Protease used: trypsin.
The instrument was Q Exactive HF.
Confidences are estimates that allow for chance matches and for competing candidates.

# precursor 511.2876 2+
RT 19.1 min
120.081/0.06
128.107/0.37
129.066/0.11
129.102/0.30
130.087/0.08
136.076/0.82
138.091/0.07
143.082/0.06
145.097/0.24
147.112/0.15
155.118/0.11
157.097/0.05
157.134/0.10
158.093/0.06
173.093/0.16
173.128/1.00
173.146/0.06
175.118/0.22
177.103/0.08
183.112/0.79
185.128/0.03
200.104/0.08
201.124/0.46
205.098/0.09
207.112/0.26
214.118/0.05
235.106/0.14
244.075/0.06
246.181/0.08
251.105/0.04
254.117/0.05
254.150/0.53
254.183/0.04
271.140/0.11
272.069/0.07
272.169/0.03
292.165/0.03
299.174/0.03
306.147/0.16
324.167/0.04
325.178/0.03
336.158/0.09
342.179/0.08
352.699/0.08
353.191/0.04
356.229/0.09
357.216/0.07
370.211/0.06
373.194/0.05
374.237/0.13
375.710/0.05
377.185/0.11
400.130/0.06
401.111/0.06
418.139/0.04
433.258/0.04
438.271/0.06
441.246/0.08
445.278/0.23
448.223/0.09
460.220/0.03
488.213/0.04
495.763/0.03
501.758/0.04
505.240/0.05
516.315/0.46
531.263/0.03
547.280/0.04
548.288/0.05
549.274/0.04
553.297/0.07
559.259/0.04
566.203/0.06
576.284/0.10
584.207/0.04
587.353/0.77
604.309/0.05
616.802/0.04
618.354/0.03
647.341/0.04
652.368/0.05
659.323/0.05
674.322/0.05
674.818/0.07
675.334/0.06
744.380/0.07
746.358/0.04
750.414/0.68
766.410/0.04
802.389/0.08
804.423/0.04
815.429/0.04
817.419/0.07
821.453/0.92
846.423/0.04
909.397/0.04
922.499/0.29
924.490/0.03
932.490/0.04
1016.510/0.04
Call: VTAYAAAQVK
Match confidence: 99%
PTMs: none | Elemental formula: C46H76N12O14 | Precursor mass error: +0.2 ppm | Explained intensity: 70% | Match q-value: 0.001
Peak labels:
147.112 → y1
246.181 → y2
374.237 → y3
445.278 → y4
516.315 → y5
587.353 → y6
750.414 → y7
375.710 → y7 2+
821.453 → y8
922.499 → y9
201.124 → b2
129.102 → y1-H2O
130.087 → y1-NH3
356.229 → y3-H2O
357.216 → y3-NH3
804.423 → y8-NH3
183.112 → b2-H2O
254.150 → b3-H2O
173.128 → a2
143.082 → internal AA
145.097 → internal TA-CO
173.093 → internal TA
200.104 → internal AQ
207.112 → internal AY-CO
214.118 → internal AAA
235.106 → internal AY
271.140 → internal AAQ
299.174 → internal AQV
306.147 → internal AYA
336.158 → internal TAY
342.179 → internal AAAQ
370.211 → internal AAQV
377.185 → internal AYAA
136.076 → immonium Y